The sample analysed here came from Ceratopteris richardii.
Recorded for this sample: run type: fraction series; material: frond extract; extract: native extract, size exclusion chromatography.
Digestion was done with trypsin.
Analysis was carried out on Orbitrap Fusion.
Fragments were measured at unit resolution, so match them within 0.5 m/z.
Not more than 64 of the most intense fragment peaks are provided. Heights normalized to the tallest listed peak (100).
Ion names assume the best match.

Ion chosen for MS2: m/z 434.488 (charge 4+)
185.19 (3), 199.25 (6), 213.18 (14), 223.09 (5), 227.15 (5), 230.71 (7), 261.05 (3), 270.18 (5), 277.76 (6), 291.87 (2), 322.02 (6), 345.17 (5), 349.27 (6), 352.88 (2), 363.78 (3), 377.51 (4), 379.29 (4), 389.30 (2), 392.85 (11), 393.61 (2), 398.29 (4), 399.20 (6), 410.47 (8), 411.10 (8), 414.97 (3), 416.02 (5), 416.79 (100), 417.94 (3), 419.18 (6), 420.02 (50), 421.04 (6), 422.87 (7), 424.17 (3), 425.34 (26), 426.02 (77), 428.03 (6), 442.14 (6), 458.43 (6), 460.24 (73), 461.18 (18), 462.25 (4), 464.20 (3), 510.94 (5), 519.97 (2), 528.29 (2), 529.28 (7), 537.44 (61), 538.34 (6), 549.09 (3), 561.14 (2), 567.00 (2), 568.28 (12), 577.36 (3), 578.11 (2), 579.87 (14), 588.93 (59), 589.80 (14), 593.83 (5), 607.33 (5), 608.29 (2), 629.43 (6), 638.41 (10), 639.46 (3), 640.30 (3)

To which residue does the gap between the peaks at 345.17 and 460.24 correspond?
Observed difference: 115.07. Matching residue: aspartate (D). Residue mass: 115.03.

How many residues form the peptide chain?
A total of 15 residues.

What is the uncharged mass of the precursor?
In daltons, 1733.923, from (m/z − 1.00728) × 4.

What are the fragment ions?
345.17 is y3 +GLR, 460.24 is y4 +D, 588.93 is b10++, 638.41 is b11++ +V, 426.02 is b11+++, 568.28 is y10-H2O++, 579.87 is b10-H2O++, 461.18 is y4 isotope

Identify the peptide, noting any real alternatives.
AHLLFDLHQTVDGLR
How sure: 95%

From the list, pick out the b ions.
b10 and b11.

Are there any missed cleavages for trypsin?
Missed cleavages: none.

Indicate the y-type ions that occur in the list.
y3 and y4.